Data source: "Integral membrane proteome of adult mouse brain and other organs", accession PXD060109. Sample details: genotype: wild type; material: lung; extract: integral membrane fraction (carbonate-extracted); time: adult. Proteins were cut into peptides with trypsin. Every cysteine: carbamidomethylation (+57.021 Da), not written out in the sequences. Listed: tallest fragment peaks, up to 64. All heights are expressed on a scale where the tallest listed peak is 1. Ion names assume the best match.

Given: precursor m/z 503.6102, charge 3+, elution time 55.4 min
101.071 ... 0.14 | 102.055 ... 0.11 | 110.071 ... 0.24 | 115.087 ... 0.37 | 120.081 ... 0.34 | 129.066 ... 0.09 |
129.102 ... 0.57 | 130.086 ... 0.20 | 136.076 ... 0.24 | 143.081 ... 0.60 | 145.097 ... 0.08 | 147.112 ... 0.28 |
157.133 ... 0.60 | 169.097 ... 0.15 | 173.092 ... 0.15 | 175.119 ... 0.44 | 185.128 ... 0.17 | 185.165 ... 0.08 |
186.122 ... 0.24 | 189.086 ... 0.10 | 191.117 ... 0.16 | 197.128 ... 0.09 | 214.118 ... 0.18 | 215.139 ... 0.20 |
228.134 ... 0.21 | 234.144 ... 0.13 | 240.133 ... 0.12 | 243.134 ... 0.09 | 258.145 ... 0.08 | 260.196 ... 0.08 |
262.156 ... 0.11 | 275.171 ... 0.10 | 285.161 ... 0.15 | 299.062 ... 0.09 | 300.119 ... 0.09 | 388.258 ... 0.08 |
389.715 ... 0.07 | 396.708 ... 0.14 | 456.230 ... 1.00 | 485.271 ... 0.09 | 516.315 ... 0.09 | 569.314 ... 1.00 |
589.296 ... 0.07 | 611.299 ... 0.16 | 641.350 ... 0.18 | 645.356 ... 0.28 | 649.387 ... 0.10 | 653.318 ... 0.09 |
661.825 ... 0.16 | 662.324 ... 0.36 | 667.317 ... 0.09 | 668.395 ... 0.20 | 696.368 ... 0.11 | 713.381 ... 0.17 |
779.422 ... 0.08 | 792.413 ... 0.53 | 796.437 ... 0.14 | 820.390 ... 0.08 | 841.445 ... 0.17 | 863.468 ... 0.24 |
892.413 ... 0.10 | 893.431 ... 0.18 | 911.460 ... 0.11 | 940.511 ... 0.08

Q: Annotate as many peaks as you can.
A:
* 175.119 = y1+ +R
* 456.230 = y4+ +GSH
* 569.314 = y5+ +I
* 285.161 = y5++
* 796.437 = y7+ +QV
* 911.460 = y8+ +D
* 641.350 = y11++ +KEI
* 228.134 = b2+ +VQ
* 485.271 = b4+ +KE
* 713.381 = b6+ +ID
* 841.445 = b7+ +Q
* 940.511 = b8+ +V
* 779.422 = y7-NH3+
* 389.715 = y7-H2O++
* 240.133 = int(IGS-H2O)
* 258.145 = int(IGS)
* 101.071 = imm. Q
* 102.055 = imm. E
* 110.071 = imm. H

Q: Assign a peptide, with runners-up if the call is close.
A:
- VQKEIDQVIGSHR (prob. 99%)
Looks chimeric with: AAAFEQLQK (2+, m/z 503.27): b2+ 143.081, y1+ 147.112, b3+ 214.118, y2+ 275.171, y3+ 388.258, y4+ 516.315, y5+ 645.356